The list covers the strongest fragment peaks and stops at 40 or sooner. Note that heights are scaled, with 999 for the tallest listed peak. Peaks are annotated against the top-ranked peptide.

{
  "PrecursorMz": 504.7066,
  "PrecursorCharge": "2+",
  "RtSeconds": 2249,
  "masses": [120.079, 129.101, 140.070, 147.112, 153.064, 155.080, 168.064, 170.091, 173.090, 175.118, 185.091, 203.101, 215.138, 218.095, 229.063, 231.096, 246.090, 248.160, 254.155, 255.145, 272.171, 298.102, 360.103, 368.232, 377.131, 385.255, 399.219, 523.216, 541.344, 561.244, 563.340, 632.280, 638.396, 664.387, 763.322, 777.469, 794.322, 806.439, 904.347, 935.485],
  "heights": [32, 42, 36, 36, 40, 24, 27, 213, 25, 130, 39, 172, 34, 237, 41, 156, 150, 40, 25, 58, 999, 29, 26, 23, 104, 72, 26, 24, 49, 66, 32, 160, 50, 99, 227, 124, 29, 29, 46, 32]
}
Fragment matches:
175.118  y1
218.095  a2
229.063  b2-NH3
246.090  b2
255.145  y2-NH3
272.171  y2
360.103  b3-NH3
377.131  b3
561.244  y5
632.280  y6
763.322  y7
Candidates:
1. NMMAACDPR, very high
Chemical formula: C38H65N13O13S3 | Precursor mass error: -0.0 ppm | Matched intensity: 58% | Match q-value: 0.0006 | Neutral mass: 1007.399 Da | Order taken from the database: N1-M2, A5-D7

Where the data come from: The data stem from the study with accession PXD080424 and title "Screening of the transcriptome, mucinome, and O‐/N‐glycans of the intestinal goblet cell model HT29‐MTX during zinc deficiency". The sample material stems from Homo sapiens. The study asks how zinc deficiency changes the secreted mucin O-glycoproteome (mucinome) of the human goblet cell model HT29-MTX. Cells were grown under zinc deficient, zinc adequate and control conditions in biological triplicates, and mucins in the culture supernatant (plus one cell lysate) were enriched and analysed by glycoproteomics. The protein sample was treated with trypsin for digestion. The mass spectrometer used was Orbitrap Eclipse, with HCD as the fragmentation method.